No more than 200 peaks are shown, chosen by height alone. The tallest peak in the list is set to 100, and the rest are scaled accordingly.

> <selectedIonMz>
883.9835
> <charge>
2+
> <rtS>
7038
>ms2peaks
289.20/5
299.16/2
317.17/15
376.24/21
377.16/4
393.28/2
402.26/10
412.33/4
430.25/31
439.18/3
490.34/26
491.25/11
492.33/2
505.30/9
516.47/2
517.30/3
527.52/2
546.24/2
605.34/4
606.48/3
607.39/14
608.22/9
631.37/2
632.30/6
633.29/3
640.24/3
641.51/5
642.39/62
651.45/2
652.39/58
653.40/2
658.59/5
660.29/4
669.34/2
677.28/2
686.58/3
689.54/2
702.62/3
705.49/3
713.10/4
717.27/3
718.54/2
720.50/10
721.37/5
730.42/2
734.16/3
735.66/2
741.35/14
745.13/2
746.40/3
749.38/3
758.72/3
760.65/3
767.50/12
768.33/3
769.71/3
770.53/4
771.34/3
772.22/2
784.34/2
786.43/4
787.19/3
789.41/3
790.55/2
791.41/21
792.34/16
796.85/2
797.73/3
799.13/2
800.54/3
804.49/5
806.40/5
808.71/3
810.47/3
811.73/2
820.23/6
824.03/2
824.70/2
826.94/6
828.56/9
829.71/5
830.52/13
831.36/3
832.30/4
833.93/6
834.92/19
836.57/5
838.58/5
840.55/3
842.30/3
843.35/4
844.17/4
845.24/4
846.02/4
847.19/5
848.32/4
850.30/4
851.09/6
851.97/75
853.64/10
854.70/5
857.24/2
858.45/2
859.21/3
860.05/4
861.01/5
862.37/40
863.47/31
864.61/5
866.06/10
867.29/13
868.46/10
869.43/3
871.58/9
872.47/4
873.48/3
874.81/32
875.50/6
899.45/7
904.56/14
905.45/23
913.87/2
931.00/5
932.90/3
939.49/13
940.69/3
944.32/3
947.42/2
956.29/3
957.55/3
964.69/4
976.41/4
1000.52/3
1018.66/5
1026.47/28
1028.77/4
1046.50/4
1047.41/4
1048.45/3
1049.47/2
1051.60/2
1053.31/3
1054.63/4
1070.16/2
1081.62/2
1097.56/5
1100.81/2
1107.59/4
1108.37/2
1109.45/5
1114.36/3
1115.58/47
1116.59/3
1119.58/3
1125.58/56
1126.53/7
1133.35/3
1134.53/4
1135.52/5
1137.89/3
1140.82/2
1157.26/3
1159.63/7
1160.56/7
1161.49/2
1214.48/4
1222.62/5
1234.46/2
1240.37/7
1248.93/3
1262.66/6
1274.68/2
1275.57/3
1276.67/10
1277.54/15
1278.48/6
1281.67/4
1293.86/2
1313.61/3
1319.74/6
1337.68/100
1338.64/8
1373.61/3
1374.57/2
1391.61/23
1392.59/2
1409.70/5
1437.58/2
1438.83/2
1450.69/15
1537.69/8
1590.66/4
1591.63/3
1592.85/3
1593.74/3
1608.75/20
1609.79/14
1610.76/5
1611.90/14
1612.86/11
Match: [TMT6plex]-SLPDVSATDFEK[TMT6plex] (confidence 0.99)
Formula: C73[13C]8H129N15[15N]2O26 | Monoisotopic mass: 1765.9504 Da | Explained intensity: 42% | Protein's organism: Homo sapiens | Observed mass: 1765.952 Da
Peak identities: a_1 289.20, b_1 317.17, y_1 376.24, y_1 13C 377.16, a_2 402.26, b_2-18 412.33, b_2 430.25, y_2 505.30, b_4 642.39, y_3 652.39, y_3 13C 653.40, b_5 741.35, y_4-18 749.38, y_4 767.50, y_4 13C 768.33, b_6-18 810.47, b_6 828.56, b_6 13C 829.71, y_5 868.46, y_5 13C 869.43, p-18^2 874.81, b_7 899.45, y_6 939.49, y_6 13C 940.69, b_8 1000.52, y_7 1026.47, b_9-18 1097.56, y_8-18 1107.59, b_9 1115.58, b_9 13C 1116.59, y_8 1125.58, y_8 13C 1126.53, y_9-18 1222.62, b_10 1262.66, y_10 1337.68, y_10 13C 1338.64, b_11-18 1373.61, b_11-18 13C 1374.57, b_11 1391.61, b_11 13C 1392.59, y_11 1450.69

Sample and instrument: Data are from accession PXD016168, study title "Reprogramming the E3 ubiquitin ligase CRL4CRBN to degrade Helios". organism=Homo sapiens. Recorded for this sample: run type: fraction series; strain: Jurkat; material: cells; health: T-cell acute lymphoblastic leukemia cell line; time: 4 hours; tmt channels: vehicle (DMSO) x3, ALV1 1 µM, ALV2 1 µM; fraction: 2. Enzyme: trypsin. Instrument: Orbitrap Fusion Lumos; fragmentation: CID. Low-resolution MS/MS; allow 0.5 m/z on fragment masses.